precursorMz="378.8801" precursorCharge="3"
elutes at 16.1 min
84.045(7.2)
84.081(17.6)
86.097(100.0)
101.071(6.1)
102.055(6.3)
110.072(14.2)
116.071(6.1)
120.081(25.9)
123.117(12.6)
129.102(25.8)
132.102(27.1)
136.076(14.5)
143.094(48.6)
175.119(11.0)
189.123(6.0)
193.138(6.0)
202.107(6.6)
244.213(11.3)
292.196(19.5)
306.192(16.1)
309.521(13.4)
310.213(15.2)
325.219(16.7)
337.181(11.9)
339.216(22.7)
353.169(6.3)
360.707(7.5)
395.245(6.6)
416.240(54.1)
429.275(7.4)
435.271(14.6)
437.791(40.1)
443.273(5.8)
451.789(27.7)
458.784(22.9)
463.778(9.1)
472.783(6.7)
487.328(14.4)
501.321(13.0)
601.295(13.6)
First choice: RTVEDVFLR
Chance of being right: 90%
Formula: C50H83N15O15
Calculated monoisotopic mass: 1133.6193 Da
Mass error: -0.7 ppm
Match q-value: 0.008
Protein: Small ribosomal subunit protein uS3m (MRPS24, Q96EL2)
Position in protein: 85-93
Taxon: Homo sapiens
Measured neutral mass: 1133.618 Da
Stretches of unproven order: R1-D5, F7-L8
Ions assigned: 175.119 [y1]; 435.271 [y3]; 601.295 [b5]; 339.216 [b3-H2O]; 84.045 [Imm-E-H2O]; 86.097 [Imm-L/I]; 102.055 [Imm-E]; 120.081 [Imm-F]

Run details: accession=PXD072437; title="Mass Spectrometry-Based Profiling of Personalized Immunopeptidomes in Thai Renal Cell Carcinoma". Biological source: Homo sapiens. Recorded for this sample: material: kidney tumour tissue; clinical group: renal cell carcinoma; extract: HLA class I immunopeptides (W6/32 immunoprecipitation); fraction: 3. No protease digestion was performed before the peptides were measured. The experiment used Q Exactive HF as its mass spectrometer.